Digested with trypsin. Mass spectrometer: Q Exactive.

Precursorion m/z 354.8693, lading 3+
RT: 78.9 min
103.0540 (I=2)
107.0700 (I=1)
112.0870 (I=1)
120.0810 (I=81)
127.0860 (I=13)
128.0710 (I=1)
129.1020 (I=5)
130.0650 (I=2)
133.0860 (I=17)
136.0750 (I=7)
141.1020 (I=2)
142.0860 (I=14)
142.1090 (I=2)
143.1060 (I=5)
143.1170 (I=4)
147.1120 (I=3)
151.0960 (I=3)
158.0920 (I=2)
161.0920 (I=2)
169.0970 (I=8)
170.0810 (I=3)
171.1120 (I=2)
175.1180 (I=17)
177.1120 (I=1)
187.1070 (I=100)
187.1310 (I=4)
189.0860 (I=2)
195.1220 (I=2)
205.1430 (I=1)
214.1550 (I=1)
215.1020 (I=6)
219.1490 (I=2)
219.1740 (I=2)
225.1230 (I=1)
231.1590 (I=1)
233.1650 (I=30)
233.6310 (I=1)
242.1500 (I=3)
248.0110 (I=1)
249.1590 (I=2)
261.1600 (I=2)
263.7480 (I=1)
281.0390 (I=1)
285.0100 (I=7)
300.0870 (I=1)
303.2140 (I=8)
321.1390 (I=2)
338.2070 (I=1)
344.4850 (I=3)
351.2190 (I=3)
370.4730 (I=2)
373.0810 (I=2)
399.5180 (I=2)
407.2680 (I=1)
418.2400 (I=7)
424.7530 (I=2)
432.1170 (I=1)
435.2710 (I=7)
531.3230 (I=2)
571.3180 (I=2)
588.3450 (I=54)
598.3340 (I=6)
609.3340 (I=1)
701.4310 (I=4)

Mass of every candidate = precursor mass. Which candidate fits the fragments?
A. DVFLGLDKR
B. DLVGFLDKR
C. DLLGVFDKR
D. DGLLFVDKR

It's A: DVFLGLDKR. Looking at matched b and y ions, we get 9 for A, 4 for B, 3 for C and 3 for D.

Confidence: almost certain
Marked peaks: 175.1180 = y1 | 303.2140 = y2 | 418.2400 = y3 | 531.3230 = y4 | 588.3450 = y5 | 701.4310 = y6 | 351.2190 = y6^2 | 424.7530 = y7^2 | 215.1020 = b2 | 158.0920 = y1-NH3 | 571.3180 = y5-NH3 | 187.1070 = a2 | 143.1170 = int(LG-CO) | 171.1120 = int(LG) | 233.1650 = int(FL-CO) | 261.1600 = int(FL) | 112.0870 = immonium R-NH3 | 120.0810 = immonium F